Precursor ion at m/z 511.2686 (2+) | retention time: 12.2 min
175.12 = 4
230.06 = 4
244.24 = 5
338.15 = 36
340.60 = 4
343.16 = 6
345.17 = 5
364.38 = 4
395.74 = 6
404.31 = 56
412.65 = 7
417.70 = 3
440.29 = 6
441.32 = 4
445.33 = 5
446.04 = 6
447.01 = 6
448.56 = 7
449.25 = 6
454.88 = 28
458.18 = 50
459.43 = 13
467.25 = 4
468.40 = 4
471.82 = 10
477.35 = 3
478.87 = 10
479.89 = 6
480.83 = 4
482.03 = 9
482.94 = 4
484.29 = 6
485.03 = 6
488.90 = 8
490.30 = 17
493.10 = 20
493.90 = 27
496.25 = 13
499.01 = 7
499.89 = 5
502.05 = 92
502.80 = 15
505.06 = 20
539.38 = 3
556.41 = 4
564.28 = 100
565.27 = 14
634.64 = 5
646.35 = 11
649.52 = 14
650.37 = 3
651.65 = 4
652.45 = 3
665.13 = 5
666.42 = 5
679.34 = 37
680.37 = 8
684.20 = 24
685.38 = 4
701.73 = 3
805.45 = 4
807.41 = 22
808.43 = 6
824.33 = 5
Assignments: 175.12 -> y1 +R, 338.15 -> y2 +Y, 467.25 -> y3 +E, 564.28 -> y4 +P, 679.34 -> y5 +D, 807.41 -> y6 +K, 404.31 -> y6^2, 454.88 -> y7^2 +T, 343.16 -> b3 +LTK, 458.18 -> b4 +D, 684.20 -> b6 +PE, 449.25 -> y3-18, 440.29 -> b4-18, 666.42 -> b6-18, 502.05 -> precursor-18^2, 565.27 -> y4 13C, 680.37 -> y5 13C, 685.38 -> b6 13C, 808.43 -> y6 13C
Sequence: LTKDPEYR
Probability correct: 0.99
Modified residues: none
Calculated mass: 1020.5240 Da
Mass error: -1.3 ppm
Bonds covered: 7 of 7
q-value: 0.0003
From protein: Single-stranded DNA-binding protein (NWMN_0358, A0A0H3K684)
Measured neutral mass: 1020.523 Da

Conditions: The sample was sourced from Staphylococcus aureus subsp. aureus str. Newman. Recorded for this sample: strain: Newman; material: cells; medium: chemically defined medium without methionine; treatment: methionine addition after methionine deprivation; dose: 10 mM methionine; time: 60 min after methionine addition; method: Orbitrap Elite, label-free. Peptides were produced with trypsin as the protease. The fragmentation method was CID. Fragments were measured at unit resolution, so match them within 0.5 m/z.